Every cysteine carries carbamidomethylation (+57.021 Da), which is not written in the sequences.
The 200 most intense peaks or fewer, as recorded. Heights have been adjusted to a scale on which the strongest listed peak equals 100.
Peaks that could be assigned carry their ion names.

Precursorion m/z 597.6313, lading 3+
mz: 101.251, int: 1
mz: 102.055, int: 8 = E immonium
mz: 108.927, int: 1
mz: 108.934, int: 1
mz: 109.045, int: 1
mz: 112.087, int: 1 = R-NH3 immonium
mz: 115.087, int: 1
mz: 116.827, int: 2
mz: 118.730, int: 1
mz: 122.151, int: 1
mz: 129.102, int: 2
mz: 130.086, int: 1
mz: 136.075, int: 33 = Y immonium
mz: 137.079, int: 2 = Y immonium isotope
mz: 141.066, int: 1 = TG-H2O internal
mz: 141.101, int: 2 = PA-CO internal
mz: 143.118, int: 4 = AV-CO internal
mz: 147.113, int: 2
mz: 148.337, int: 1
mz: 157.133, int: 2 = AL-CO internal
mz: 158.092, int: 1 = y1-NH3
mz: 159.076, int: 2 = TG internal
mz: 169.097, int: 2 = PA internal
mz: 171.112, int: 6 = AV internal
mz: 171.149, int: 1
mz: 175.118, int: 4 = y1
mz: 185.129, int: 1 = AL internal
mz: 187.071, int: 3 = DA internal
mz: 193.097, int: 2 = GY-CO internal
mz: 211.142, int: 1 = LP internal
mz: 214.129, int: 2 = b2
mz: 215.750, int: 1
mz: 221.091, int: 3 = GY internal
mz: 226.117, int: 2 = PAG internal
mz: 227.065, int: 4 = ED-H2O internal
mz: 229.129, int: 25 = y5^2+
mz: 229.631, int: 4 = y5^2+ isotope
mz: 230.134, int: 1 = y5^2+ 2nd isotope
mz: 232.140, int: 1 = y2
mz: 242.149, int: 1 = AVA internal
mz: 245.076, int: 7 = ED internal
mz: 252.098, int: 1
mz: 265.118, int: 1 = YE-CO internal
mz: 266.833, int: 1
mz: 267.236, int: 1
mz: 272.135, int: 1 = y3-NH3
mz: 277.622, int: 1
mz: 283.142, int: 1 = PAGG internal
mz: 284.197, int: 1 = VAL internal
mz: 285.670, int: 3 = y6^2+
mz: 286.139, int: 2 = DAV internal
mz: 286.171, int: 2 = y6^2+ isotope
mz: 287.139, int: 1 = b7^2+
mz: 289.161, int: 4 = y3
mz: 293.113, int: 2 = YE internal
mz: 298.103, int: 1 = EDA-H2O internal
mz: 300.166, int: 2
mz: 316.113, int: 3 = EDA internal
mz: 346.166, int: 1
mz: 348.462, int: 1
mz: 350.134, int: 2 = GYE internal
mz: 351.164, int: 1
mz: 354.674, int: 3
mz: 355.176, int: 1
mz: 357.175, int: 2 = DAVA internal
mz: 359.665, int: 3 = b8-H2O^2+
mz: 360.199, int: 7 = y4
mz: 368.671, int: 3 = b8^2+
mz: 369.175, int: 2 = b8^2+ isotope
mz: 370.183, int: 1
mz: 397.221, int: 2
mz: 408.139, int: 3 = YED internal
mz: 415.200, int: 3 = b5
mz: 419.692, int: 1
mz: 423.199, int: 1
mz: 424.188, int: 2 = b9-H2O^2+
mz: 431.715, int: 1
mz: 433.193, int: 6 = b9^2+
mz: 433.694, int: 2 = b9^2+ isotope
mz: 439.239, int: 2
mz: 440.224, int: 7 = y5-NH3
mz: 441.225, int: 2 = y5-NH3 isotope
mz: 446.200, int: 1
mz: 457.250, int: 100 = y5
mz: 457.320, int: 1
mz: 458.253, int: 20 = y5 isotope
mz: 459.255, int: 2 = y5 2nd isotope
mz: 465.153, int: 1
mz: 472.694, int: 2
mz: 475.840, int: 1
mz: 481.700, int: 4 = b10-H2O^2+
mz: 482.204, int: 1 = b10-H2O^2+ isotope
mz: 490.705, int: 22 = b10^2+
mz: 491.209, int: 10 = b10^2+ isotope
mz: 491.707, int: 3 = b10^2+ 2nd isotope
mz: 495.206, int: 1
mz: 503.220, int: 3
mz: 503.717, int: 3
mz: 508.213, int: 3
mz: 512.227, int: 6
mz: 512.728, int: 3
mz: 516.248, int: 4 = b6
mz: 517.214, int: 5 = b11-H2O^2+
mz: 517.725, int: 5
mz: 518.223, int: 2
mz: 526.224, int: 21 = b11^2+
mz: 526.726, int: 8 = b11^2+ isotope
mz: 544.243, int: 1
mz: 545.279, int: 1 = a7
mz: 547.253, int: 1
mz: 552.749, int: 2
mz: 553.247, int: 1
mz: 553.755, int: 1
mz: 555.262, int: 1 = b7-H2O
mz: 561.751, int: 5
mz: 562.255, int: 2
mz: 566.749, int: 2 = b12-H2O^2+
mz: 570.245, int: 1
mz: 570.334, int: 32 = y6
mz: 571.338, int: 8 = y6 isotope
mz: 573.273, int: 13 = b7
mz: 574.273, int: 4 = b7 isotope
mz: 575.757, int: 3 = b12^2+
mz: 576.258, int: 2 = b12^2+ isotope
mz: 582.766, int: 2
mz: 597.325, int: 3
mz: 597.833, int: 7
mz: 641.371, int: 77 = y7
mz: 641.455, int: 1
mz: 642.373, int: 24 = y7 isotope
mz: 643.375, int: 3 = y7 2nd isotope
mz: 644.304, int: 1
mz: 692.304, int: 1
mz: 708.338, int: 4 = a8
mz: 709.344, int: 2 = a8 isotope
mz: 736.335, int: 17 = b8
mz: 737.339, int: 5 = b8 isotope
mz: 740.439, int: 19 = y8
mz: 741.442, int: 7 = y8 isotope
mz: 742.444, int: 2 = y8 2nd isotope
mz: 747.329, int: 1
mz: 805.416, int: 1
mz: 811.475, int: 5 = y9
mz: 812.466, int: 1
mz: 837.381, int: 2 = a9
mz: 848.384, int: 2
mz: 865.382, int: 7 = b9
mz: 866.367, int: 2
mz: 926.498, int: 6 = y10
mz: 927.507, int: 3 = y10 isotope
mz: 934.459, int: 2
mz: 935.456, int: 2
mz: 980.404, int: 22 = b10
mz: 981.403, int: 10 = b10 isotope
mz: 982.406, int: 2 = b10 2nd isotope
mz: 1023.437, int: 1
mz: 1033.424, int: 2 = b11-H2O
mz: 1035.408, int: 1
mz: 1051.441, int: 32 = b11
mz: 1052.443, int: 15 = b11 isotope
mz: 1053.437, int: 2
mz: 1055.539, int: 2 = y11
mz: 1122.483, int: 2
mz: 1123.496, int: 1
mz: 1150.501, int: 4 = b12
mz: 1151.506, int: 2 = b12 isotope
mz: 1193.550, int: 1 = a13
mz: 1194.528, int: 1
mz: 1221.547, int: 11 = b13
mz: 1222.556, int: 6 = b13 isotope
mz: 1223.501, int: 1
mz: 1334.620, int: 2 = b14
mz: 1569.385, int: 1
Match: GRGGSTGYEDAVALPAGGR
Estimated probability: 99%
Other possibilities: none found
Mods: none
Calculated monoisotopic mass: 1789.8707 Da
Matched intensity: 86%
From protein: 33 kDa subunit of oxygen evolving system of photosystem II (AXG93_4295s1910, A0A176WD99)
Position in protein: 243-261
Organism: Marchantia polymorpha
Observed mass: 1789.872 Da
Stretches of unproven order: G1-R2, G3-S5

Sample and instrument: Sample origin: Marchantia polymorpha. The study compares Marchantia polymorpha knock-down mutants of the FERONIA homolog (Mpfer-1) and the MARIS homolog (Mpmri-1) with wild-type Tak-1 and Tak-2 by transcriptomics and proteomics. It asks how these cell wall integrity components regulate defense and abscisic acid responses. Experimental condition: run type: fraction series; material: thallus with rhizoids; pooled conditions: Tak-1, Tak-2, Mpfer-1, Mpmri-1; extract: strong cation exchange fractionation; fraction: SCX fraction 8. For digestion, trypsin was used. How were the spectra acquired? On Q Exactive Plus, using HCD.